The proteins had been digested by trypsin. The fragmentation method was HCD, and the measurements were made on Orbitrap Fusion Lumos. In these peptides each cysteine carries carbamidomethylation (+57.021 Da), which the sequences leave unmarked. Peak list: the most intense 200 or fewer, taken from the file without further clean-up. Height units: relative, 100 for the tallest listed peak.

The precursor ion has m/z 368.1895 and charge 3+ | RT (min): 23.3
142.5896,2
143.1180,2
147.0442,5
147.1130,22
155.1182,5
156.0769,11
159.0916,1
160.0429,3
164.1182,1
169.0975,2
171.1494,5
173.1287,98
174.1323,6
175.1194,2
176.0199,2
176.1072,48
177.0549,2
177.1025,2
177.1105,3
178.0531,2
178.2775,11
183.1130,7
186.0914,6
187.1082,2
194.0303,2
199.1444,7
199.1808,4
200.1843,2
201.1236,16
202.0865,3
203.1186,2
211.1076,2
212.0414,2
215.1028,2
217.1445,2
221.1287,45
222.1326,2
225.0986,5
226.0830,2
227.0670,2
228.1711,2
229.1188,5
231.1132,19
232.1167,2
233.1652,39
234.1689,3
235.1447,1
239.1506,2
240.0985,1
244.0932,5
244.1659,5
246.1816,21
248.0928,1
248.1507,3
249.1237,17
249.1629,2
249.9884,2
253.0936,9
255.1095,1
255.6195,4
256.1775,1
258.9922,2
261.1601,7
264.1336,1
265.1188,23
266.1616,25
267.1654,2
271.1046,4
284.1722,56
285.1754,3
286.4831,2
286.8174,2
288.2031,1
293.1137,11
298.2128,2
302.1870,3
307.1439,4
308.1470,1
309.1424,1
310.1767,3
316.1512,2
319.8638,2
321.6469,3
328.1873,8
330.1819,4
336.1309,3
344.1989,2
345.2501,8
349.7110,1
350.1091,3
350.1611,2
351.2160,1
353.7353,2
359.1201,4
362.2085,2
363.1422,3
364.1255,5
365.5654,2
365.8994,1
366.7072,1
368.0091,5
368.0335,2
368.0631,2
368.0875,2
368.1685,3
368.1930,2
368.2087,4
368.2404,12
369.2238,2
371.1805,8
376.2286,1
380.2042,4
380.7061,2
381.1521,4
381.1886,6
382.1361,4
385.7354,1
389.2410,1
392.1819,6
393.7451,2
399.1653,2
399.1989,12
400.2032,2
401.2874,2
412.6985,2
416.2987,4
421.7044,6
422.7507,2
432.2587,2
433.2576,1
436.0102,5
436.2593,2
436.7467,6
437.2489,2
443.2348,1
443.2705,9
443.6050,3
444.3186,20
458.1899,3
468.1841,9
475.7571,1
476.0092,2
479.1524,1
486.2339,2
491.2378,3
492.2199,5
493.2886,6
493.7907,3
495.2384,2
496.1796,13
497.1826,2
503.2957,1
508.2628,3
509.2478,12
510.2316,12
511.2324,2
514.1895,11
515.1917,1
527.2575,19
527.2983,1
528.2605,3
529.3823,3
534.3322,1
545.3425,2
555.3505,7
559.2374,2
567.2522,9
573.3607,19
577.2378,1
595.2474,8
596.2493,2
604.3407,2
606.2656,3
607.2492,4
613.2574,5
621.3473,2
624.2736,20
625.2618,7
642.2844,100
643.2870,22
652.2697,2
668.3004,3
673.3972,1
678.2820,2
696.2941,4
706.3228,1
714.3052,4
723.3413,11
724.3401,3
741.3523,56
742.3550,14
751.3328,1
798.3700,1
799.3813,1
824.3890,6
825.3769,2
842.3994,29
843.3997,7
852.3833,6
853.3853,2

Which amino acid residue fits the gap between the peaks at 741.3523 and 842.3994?
The gap is 101.0471, which matches threonine (T), residue mass 101.0477.

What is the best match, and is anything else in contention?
{"IFTVDQDHK": 0.99}

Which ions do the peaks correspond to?
y2^2 at 142.59, y1 at 147.11, a2 at 233.17, a2 13C at 234.17, y4-NH3^2 at 255.62, b2 at 261.16, y4^2 at 264.13, y2-H2O at 266.16, y2-H2O 13C at 267.17, y2 at 284.17, y2 13C at 285.18, int TVD at 316.15, y5^2 at 321.65, b3-H2O at 344.20, int DQD at 359.12, b3 at 362.21, y6^2 at 371.18, int QDH at 381.15, y3-H2O at 381.19, y3 at 399.20, y3 13C at 400.20, y7-H2O^2 at 412.70, y7^2 at 421.70, b4-H2O at 443.27, int VDQD at 458.19, y8-H2O^2 at 486.23, y8^2 at 495.24, int DQDH at 496.18, int DQDH 13C at 497.18, y4-H2O at 509.25, y4-NH3 at 510.23, y4-NH3 13C at 511.23, y4 at 527.26, y4 13C at 528.26, y5-H2O at 624.27, y5-NH3 at 625.26, y5 at 642.28, y5 13C at 643.29, y6-H2O at 723.34, y6-H2O 13C at 724.34, y6 at 741.35, y6 13C at 742.36, y7-H2O at 824.39, y7-NH3 at 825.38, y7 at 842.40, y7 13C at 843.40